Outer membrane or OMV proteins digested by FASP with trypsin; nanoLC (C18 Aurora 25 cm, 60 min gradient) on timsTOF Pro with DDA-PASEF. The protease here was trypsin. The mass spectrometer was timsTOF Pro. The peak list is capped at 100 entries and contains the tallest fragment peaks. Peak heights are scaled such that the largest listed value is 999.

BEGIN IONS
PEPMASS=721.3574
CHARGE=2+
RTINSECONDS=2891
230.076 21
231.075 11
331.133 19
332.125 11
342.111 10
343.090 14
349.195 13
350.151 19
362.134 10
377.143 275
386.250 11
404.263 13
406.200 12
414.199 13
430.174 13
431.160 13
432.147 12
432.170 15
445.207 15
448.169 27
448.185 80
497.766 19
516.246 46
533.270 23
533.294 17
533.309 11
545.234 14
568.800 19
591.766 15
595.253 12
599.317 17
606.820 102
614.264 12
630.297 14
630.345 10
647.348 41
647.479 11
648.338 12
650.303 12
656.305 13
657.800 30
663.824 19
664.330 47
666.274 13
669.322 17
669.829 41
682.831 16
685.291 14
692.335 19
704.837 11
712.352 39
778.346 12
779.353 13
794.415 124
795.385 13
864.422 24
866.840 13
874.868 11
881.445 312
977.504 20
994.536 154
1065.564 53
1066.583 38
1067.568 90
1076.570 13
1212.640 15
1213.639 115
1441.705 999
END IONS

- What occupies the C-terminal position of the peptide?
  Arginine (R)

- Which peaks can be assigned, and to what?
  404.263: y3 +TKR, 533.309: y4 +E, 647.348: y5 +N, 794.415: y6 +F, 881.445: y7 +S, 994.536: y8 +L, 497.766: y8(2+), 1065.564: y9 +A, 533.294: y9(2+), 1212.640: y10 +F, 606.820: y10(2+), 664.330: y11(2+) +D, 230.076: b2 +ND, 377.143: b3 +F, 448.185: b4 +A, 386.250: y3-H2O, 864.422: y7-NH3, 977.504: y8-NH3, 430.174: b4-H2O, 431.160: b4-NH3, 630.297: b6-H2O, 778.346: b7-NH3, 712.352: p-H2O(2+), 1441.705: p

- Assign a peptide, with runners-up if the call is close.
  NDFALSFNETKR, 99%